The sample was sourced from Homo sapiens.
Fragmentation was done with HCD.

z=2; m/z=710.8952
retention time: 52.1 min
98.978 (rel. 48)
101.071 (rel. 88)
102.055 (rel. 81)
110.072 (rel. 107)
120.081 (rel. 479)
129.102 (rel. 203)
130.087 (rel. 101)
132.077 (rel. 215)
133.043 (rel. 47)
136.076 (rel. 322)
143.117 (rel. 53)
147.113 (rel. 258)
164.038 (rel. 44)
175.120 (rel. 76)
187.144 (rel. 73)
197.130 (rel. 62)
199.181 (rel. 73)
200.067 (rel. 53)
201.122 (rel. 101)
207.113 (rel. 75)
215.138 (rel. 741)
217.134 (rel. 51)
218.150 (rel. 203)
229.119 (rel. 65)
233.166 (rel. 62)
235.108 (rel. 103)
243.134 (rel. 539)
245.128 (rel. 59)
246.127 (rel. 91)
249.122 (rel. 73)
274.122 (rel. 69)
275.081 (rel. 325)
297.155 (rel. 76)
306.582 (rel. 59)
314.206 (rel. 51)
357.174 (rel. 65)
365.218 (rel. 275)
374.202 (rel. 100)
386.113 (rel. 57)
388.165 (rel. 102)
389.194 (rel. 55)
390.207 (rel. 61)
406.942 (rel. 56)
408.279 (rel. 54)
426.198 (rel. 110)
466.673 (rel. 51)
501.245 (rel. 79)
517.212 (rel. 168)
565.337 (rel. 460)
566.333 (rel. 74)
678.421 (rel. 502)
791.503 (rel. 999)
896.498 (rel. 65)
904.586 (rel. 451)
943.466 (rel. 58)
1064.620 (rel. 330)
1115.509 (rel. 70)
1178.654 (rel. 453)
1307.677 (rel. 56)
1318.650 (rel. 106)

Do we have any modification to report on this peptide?
Yes. Modification entry: carbamidomethylation on C4.

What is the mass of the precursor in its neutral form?
The expression (m/z − 1.00728) × 2 evaluates to 1419.776 Da.

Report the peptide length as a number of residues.
The peptide has 12 residues.

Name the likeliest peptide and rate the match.
LENC[+57.0215]ILLSLFAK, probability 99%

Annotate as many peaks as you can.
imm(E) 102.055 | imm(F) 120.081 | y1-H2O 129.102 | y1-NH3 130.087 | imm(C(cam)) 133.043 | y1 147.113 | y2-NH3 201.122 | a2 215.138 | y2 218.150 | b2 243.134 | int. C[+57.0215]I-CO 246.127 | int. C[+57.0215]I 274.122 | int. NC[+57.0215] 275.081 | int. LLS 314.206 | b3 357.174 | y3 365.218 | int. NC[+57.0215]I 388.165 | int. NC[+57.0215]IL 501.245 | b4 517.212 | y5 565.337 | y6 678.421 | y7 791.503 | y8 904.586 | y9 1064.620 | y10 1178.654

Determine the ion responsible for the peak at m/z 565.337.
Ion y5 is the peak at m/z 565.337: the last 5 residues (SLFAK), charge 1+.

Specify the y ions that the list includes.
y1, y2, y3, y5, y6, y7, y8, y9 and y10.

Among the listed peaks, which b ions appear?
b2, b3 and b4.

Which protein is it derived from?
Succinate dehydrogenase assembly factor 2, mitochondrial (SDHAF2, Q9NX18), residues 80 to 91.